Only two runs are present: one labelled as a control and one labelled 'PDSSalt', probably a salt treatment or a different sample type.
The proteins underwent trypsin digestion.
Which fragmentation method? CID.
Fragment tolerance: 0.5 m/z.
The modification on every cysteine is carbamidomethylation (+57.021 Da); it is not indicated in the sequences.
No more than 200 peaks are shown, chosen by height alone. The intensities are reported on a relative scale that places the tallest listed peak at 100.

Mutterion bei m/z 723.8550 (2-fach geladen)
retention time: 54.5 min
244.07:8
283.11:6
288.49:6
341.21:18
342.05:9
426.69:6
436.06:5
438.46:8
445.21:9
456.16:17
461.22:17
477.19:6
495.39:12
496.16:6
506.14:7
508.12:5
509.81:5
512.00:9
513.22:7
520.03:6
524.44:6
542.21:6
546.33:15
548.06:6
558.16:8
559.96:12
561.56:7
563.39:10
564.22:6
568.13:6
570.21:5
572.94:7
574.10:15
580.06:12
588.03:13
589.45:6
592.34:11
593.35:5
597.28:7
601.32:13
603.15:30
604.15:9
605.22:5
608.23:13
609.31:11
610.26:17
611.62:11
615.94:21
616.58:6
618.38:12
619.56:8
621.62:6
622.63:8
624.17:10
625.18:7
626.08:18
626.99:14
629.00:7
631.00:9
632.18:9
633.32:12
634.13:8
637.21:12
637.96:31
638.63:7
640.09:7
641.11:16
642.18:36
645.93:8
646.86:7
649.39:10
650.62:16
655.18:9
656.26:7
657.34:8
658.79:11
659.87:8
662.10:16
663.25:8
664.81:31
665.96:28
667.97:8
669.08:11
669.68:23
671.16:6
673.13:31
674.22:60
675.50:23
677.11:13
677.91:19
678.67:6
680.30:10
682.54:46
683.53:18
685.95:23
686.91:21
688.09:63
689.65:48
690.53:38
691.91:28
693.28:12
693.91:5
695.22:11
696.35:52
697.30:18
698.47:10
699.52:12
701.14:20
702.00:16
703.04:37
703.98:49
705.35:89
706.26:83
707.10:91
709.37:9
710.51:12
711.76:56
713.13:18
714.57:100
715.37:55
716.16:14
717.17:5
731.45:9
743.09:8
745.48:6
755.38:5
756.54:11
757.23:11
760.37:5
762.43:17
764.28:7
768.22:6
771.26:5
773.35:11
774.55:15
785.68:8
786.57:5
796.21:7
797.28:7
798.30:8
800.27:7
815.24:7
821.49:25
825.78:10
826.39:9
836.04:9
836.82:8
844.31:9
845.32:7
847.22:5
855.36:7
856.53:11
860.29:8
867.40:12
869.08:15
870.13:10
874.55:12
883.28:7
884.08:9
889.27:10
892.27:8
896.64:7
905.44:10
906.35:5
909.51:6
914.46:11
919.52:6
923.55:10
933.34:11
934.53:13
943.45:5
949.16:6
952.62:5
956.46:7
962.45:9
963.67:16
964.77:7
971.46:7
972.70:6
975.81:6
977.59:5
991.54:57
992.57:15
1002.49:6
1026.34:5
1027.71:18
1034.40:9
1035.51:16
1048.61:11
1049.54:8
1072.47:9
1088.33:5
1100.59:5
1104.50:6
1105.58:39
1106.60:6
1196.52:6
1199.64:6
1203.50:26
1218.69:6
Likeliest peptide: AAAGAGGGLFAM(ox)PDPK
Confidence in the match: confident
Formula: C63H99N17O20S; Theoretical neutral mass: 1445.6973 Da; Cleavages seen: 8 of 15; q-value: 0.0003
Annotated peaks: 244.07: y2; 456.16: y4 or b7; 603.15: y5; 604.15: y5 13C; 657.34: y6-NH3; 674.22: y6; 714.57: precursor-H2O^2; 755.38: b10-H2O; 773.35: b10; 821.49: y7; 826.39: b11-H2O; 934.53: y8; 991.54: y9; 992.57: y9 13C; 1048.61: y10; 1049.54: y10 13C; 1105.58: y11; 1106.60: y11 13C; 1203.50: b14